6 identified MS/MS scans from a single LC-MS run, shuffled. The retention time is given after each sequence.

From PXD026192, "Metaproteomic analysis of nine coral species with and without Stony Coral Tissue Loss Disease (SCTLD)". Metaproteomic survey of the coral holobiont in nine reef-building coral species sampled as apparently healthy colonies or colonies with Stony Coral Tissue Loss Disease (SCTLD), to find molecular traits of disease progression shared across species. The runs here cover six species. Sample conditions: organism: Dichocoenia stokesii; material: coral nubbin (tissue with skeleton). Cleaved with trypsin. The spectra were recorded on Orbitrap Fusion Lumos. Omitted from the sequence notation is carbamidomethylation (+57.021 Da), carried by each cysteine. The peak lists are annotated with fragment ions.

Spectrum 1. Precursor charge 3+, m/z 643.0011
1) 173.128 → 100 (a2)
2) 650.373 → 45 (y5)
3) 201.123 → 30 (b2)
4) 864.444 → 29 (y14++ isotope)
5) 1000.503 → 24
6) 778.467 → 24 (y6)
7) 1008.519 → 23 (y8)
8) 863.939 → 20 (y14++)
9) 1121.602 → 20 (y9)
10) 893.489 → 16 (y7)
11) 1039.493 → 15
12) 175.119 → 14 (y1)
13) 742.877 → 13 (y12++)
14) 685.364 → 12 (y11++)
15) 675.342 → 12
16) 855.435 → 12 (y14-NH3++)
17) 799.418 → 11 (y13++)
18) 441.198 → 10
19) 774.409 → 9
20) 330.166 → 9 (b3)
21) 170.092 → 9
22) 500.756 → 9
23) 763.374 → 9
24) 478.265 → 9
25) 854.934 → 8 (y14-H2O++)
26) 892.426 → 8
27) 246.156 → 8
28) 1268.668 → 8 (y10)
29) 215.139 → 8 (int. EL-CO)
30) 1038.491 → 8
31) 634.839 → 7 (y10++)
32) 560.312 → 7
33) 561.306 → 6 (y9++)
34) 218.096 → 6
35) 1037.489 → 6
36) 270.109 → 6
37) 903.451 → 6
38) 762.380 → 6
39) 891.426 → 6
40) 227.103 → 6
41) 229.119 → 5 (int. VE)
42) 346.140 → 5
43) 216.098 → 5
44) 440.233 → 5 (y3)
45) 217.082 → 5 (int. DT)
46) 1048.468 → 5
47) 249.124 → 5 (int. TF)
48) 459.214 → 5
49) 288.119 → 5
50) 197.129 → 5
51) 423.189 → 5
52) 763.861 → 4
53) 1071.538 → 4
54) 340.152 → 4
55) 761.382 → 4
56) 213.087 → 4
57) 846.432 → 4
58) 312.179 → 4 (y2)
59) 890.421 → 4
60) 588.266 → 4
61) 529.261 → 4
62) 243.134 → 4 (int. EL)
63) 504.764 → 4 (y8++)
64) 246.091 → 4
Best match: TVELDTFLN[Deamidated]DKPIQHR
Probability: 99%
RT (min): 42.5

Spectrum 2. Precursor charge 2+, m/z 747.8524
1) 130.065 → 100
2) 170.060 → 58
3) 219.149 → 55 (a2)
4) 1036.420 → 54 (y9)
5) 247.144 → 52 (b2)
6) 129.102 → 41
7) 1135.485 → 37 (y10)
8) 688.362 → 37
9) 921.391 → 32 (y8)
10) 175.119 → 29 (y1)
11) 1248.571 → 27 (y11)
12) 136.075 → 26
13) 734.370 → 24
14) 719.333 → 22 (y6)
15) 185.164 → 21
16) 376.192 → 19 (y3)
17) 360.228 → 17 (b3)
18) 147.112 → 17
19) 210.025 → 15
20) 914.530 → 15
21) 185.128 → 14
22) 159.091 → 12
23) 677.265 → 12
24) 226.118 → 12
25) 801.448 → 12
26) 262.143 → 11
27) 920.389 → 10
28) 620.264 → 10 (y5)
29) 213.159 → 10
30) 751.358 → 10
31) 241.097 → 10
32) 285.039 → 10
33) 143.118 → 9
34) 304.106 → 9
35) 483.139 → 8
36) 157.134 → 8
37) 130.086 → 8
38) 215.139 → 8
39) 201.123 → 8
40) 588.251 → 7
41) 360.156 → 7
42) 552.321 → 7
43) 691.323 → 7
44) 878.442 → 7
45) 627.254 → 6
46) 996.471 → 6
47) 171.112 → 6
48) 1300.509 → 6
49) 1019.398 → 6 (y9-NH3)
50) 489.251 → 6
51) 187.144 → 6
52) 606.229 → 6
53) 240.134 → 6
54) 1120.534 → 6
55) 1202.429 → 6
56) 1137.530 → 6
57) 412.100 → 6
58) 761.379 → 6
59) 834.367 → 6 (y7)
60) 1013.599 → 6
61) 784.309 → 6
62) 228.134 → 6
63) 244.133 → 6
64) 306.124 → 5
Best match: FVLVDSDVEDNSR
Probability: 90%
RT (min): 42.5

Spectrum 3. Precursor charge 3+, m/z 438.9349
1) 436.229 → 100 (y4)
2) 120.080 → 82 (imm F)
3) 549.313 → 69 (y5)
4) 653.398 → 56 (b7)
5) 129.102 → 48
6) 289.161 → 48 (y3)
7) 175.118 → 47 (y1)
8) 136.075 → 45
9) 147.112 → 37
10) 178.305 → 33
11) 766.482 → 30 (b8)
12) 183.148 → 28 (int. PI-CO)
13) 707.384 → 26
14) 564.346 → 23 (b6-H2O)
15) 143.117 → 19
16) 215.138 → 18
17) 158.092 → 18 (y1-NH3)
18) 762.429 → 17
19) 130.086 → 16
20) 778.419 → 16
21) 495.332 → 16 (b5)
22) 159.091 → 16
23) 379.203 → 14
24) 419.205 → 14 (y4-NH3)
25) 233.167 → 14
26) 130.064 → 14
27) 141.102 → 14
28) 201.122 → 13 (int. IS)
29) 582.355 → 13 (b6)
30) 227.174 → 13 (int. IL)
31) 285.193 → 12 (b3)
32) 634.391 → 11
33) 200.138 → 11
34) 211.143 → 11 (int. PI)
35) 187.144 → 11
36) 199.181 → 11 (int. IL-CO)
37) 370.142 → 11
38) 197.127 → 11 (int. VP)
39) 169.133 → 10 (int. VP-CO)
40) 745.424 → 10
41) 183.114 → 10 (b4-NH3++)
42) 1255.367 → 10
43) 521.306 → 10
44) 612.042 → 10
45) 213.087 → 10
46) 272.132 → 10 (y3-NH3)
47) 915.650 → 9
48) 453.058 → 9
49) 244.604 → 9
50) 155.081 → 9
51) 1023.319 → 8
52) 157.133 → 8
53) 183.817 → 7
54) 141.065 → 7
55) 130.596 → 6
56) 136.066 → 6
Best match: KGVPISAILFGGR
Probability: 99%
RT (min): 49.3

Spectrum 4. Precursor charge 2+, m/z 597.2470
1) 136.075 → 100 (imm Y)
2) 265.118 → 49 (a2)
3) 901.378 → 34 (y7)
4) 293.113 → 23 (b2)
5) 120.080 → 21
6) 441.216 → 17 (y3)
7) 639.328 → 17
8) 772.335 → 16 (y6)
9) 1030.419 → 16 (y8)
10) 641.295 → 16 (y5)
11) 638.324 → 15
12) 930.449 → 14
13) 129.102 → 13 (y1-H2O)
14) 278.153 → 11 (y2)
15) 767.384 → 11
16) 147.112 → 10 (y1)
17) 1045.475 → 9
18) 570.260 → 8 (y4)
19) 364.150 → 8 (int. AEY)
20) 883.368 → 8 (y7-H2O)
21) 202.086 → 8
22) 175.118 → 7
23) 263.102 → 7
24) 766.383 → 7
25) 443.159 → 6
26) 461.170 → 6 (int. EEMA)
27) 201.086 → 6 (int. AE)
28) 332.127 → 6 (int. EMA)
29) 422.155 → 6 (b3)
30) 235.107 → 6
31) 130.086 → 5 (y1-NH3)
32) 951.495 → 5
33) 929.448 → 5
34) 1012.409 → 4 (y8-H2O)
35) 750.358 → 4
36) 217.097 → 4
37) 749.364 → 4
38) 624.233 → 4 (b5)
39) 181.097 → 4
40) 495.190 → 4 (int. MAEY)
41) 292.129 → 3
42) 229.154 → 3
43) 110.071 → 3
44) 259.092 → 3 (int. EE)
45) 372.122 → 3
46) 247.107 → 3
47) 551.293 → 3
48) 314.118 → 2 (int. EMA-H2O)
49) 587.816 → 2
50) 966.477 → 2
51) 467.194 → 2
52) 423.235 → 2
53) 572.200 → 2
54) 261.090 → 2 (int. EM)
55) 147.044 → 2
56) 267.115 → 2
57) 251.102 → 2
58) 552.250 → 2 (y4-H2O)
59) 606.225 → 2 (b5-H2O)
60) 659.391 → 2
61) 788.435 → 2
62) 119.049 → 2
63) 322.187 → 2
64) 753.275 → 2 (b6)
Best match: YEEMAEYMK
Probability: 99%
RT (min): 35.4

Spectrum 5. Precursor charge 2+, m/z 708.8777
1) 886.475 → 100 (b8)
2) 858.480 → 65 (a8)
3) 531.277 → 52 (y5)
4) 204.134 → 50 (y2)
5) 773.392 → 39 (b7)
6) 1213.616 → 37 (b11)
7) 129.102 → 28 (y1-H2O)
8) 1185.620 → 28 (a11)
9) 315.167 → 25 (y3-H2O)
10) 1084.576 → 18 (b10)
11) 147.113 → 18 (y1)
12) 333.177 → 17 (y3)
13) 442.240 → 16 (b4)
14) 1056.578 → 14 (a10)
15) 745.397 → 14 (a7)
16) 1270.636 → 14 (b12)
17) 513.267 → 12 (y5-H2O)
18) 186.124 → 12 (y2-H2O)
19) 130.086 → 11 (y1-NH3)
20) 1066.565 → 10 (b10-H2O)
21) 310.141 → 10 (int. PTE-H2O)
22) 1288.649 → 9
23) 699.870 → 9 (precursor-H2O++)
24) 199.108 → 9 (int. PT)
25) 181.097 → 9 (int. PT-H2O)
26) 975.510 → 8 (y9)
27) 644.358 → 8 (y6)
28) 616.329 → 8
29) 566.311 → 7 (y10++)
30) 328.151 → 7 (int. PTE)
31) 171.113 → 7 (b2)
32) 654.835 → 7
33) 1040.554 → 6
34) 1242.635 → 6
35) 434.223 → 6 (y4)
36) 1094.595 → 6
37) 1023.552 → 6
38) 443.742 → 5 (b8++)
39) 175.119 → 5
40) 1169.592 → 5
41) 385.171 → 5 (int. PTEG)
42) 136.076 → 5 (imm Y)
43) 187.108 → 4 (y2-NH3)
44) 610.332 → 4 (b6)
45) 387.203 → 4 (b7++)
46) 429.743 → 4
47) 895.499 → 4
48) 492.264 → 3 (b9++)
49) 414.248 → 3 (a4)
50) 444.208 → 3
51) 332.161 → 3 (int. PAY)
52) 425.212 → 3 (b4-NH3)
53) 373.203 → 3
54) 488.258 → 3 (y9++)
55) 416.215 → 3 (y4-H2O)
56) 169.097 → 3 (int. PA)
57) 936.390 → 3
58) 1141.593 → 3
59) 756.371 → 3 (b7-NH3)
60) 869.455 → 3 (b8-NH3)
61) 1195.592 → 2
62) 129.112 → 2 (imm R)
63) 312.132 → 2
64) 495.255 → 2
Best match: LGN[Deamidated]RPAYLPTEGK
Probability: 98%
RT (min): 30.6

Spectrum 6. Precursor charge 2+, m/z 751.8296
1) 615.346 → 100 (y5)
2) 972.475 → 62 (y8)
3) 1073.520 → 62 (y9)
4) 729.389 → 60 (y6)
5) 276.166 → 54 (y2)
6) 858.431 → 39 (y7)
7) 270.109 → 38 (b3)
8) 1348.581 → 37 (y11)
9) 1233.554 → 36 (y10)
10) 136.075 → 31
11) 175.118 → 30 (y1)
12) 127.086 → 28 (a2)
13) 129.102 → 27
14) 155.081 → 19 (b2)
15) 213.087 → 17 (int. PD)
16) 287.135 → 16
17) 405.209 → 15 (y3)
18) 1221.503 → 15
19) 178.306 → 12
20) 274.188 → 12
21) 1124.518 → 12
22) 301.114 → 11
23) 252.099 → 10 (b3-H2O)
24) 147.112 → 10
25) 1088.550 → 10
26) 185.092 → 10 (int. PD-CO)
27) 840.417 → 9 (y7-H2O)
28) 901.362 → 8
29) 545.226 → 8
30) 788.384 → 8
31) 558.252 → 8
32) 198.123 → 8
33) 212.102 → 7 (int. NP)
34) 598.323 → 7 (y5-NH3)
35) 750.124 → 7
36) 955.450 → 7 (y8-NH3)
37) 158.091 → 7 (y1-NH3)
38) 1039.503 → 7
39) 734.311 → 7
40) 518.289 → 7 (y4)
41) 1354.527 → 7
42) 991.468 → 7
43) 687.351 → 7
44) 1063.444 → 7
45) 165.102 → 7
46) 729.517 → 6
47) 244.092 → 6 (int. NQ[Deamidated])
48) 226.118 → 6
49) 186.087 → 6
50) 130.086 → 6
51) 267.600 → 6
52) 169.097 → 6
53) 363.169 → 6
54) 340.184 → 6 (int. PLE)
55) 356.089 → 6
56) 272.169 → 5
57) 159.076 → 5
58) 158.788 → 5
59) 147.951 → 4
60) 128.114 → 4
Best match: GPDCTNQ[Deamidated]NPLETR
Probability: 90%
Other contenders: GPDCTN[Deamidated]QNPLETR - 5%
The peaks do not settle the modification site.
RT (min): 30.3